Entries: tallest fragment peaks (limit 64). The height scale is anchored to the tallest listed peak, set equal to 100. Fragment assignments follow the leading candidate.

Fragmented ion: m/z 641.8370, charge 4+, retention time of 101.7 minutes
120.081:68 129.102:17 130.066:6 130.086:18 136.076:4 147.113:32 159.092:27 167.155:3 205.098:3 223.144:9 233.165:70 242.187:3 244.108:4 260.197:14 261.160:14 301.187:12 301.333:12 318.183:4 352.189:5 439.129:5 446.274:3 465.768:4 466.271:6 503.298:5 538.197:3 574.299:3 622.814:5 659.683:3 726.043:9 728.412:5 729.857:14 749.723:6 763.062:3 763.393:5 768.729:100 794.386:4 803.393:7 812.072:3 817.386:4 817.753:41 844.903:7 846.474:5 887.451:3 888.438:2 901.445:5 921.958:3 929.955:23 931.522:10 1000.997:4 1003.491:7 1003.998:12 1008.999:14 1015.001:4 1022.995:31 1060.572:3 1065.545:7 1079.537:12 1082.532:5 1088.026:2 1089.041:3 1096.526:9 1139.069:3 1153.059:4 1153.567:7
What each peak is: 147.113 is y1+ | 260.197 is y2+ | 446.274 is y3+ | 503.298 is y4+ | 846.474 is y7+ | 1060.572 is y9+ | 726.043 is y18+++ | 749.723 is y19+++ | 768.729 is y20+++ | 817.753 is y21+++ | 261.160 is b2+ | 318.183 is b3+ | 129.102 is y1-H2O+ | 130.086 is y1-NH3+ | 242.187 is y2-H2O+ | 233.165 is a2+ | 205.098 is FG internal | 244.108 is GW internal | 120.081 is F immonium | 159.092 is W immonium
Best match: LFGAAEVQRFNRDVDETIGWIK, 90%
Theoretical neutral mass: 2563.3183 Da; Precursor error: +0.2 ppm; Bond coverage: 10 of 21; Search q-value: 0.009; Protein match: Spectrin alpha chain, non-erythrocytic 1 (Sptan1, P16546); Organism: Mus musculus; Neutral mass: 2563.319 Da; Residues the ladder does not order: A5-D13, V14-D15, E16-I18

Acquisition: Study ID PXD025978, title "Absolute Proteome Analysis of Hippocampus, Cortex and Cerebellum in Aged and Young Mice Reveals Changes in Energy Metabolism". The sample comes from Mus musculus. Sample details: strain: C57BL/10J; extract: SDS lysate, MED FASP LysC and trypsin digest. Protease for the digest: trypsin. Instrument used: Q Exactive HF. Fragmentation used: HCD.